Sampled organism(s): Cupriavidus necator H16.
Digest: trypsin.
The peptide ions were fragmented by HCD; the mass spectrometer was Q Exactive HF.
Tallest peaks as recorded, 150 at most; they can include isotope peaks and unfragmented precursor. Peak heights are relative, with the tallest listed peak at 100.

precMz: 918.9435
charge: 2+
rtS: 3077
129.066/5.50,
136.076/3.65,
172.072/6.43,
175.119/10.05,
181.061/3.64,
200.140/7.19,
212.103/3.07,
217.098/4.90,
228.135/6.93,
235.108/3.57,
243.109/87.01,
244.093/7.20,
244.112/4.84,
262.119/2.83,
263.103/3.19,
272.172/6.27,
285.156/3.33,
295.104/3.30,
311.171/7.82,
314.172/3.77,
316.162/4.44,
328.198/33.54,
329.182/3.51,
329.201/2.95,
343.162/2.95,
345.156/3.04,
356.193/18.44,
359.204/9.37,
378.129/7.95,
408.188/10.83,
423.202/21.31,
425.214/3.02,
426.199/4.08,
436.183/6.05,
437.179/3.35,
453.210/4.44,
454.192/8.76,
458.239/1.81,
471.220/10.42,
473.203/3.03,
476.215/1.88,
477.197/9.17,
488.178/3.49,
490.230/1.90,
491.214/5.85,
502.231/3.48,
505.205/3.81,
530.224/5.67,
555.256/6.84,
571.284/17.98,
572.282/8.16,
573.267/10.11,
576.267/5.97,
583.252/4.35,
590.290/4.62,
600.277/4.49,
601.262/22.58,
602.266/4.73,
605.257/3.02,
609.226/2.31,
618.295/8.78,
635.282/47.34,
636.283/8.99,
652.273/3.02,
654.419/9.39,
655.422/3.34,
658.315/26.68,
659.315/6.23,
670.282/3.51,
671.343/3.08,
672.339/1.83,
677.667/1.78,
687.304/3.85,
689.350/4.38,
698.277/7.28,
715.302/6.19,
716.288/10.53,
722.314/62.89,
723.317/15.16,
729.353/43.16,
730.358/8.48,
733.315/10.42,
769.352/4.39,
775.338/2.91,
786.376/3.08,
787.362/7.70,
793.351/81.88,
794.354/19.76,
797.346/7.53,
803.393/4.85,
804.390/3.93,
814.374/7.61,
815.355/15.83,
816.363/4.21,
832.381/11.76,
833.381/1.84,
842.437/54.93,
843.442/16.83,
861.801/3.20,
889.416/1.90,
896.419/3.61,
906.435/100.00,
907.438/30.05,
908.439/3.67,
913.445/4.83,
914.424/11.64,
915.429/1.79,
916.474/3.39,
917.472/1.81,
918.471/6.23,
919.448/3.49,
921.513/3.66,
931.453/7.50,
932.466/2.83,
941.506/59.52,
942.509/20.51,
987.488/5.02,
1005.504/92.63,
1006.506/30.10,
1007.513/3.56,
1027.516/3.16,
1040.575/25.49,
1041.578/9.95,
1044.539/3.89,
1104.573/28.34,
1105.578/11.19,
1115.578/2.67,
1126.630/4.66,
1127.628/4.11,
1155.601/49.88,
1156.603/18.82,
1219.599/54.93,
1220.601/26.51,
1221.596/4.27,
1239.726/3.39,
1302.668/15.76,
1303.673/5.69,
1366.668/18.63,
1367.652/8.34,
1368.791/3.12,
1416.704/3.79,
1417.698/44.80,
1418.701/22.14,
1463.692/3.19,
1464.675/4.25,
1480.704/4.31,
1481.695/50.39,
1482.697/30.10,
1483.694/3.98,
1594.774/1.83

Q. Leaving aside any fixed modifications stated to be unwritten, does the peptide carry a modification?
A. Modified: yes (deamidation on N5 and oxidation on M16).

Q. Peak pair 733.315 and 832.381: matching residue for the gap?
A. The residue matching the gap of 99.066 is valine (V), residue mass 99.068.

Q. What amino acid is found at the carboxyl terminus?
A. R (arginine).

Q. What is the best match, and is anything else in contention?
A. AGNLN[+0.9840]FDVVIASPDTM[+15.9949]R
ID confidence: high, 99%

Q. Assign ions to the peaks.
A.
175.119 y1 +R
423.202 y3 +TM[+15.9949]
635.282 y5 +PD
722.314 y6 +S
793.351 y7 +A
906.435 y8 +I
1005.504 y9 +V
1104.573 y10 +V
1219.599 y11 +D
1366.668 y12 +F
1481.695 y13 +N[+0.9840]
1594.774 y14 +L
129.066 b2 +AG
243.109 b3 +N
356.193 b4 +L
471.220 b5 +N[+0.9840]
733.315 b7 +FD
832.381 b8 +V
931.453 b9 +V
1044.539 b10 +I
1115.578 b11 +A
359.204 y3-64
571.284 y5-64
658.315 y6-64
729.353 y7-64
775.338 y7-18
842.437 y8-64
889.416 y8-17
941.506 y9-64
987.488 y9-18
1040.575 y10-64
1155.601 y11-64
1302.668 y12-64
1417.698 y13-64
1463.692 y13-18
1464.675 y13-17
453.210 b5-18
454.192 b5-17
600.277 b6-18
601.262 b6-17
715.302 b7-18
716.288 b7-17
814.374 b8-18
815.355 b8-17
913.445 b9-18
914.424 b9-17
1027.516 b10-17
328.198 a4
804.390 a8
172.072 int(GN)
200.140 int(NL-28)
228.135 int(NL)
235.108 int(N[+0.9840]F-28)
263.103 int(N[+0.9840]F)
285.156 int(GNL)
314.172 int(DVV)
343.162 int(NLN[+0.9840])
378.129 int(N[+0.9840]FD)
477.197 int(N[+0.9840]FDV)
490.230 int(NLN[+0.9840]F)
491.214 int(LN[+0.9840]FD)
244.112 b3 M+1
329.201 a4 M+1
572.282 y5-64 M+1
602.266 b6-17 M+1
636.283 y5 M+1
659.315 y6-64 M+1
723.317 y6 M+1
730.358 y7-64 M+1
794.354 y7 M+1
816.363 b8-17 M+1
833.381 b8 M+1
843.442 y8-64 M+1
907.438 y8 M+1
908.439 y8 M+2
915.429 b9-17 M+1
942.509 y9-64 M+1
1006.506 y9 M+1
1007.513 y9 M+2
1041.578 y10-64 M+1
1105.578 y10 M+1
1156.603 y11-64 M+1
1220.601 y11 M+1
1221.596 y11 M+2
1303.673 y12-64 M+1
1418.701 y13-64 M+1
1482.697 y13 M+1
1483.694 y13 M+2

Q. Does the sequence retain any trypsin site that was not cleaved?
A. Count: 0.

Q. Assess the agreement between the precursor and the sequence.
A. We calculate m/z 918.9435, so the error is 0.0 ppm.

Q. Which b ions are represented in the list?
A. b2, b3, b4, b5, b7, b8, b9, b10 and b11.

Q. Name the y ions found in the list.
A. y1, y3, y5, y6, y7, y8, y9, y10, y11, y12, y13 and y14.